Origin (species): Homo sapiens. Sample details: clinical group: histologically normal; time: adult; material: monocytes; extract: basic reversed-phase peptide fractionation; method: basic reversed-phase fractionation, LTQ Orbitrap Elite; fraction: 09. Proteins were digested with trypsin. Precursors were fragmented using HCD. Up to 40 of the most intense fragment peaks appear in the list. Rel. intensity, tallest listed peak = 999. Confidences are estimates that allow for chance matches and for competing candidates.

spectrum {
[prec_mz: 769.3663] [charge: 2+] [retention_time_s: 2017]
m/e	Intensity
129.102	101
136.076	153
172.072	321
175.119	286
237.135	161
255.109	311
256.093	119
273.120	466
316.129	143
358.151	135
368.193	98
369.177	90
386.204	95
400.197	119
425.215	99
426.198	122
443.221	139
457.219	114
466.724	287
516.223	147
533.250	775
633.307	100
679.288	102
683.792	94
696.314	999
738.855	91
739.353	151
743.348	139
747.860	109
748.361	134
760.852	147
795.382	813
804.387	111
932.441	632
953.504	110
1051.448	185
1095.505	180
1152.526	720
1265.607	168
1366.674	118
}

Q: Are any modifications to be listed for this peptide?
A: Yes, list carbamylation on the N-terminus and carbamidomethylation on C11.

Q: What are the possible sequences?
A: [+43.0058]-QTLGYHVYPTC[+57.0215]R (confidence 99%)

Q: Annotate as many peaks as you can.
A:
136.076,imm Y
172.072,b1+
175.119,y1+
237.135,internal HV
255.109,b2-H2O+
256.093,b2-NH3+
273.120,b2+
358.151,internal GYH
368.193,b3-H2O+
369.177,b3-NH3+
386.204,b3+
400.197,internal YHV
425.215,b4-H2O+
426.198,b4-NH3+
443.221,b4+
457.219,internal GYHV
466.724,y7++
516.223,y4-NH3+
533.250,y4+
633.307,y10++
679.288,y5-NH3+
696.314,y5+
743.348,b6+
760.852,prec-NH3++
795.382,y6+
932.441,y7+
1095.505,y8+
1152.526,y9+
1265.607,y10+

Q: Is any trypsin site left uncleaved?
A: The peptide contains none.

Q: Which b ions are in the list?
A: b1, b2, b3, b4 and b6.